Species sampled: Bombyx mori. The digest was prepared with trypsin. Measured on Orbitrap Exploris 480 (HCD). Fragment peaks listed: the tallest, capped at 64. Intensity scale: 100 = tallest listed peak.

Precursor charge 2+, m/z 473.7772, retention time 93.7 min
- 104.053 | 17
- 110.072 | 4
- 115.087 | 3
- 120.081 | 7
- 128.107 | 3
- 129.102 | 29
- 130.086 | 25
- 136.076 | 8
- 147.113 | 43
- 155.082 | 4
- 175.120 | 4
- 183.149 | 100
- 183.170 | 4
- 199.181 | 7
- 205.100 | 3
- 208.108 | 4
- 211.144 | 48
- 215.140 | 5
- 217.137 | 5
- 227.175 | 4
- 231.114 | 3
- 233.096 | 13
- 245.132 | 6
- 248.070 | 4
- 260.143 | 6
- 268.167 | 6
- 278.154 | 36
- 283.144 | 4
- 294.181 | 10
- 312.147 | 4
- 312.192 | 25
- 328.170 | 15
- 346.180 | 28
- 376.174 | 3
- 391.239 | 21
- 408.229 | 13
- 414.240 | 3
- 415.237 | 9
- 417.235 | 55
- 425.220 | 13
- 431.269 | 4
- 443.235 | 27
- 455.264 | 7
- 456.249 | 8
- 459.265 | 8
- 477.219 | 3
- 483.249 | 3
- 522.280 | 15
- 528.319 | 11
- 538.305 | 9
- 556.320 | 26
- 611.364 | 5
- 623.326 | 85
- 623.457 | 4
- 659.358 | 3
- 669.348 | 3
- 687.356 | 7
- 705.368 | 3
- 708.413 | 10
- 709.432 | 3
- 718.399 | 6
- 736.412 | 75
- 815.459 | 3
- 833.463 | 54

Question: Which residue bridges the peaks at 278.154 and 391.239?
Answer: It works out to 113.085, which fits leucine or isoleucine (L/I) (residue mass 113.084).

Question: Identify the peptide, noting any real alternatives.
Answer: IPLTMLMK - near certain, 99%

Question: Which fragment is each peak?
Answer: M immonium at 104.053, y1-H2O at 129.102, y1-NH3 at 130.086, y1 at 147.113, a2 at 183.149, internal-TM-CO at 205.100, b2 at 211.144, internal-LT at 215.140, internal-ML-CO at 217.137, internal-TM at 233.096, internal-ML at 245.132, y2-H2O at 260.143, y2 at 278.154, internal-PLT-H2O at 294.181, internal-PLT at 312.192, internal-LTM-H2O at 328.170, internal-LTM at 346.180, internal-MLM at 376.174, y3 at 391.239, y7-H2O^2+ at 408.229, y7^2+ at 417.235, internal-PLTM at 443.235, internal-LTML at 459.265, internal-TMLM at 477.219, y4 at 522.280, a5 at 528.319, b5-H2O at 538.305, b5 at 556.320, y5 at 623.326, internal-PLTMLM at 687.356, y6-H2O at 718.399, y6 at 736.412, y7-H2O at 815.459, y7 at 833.463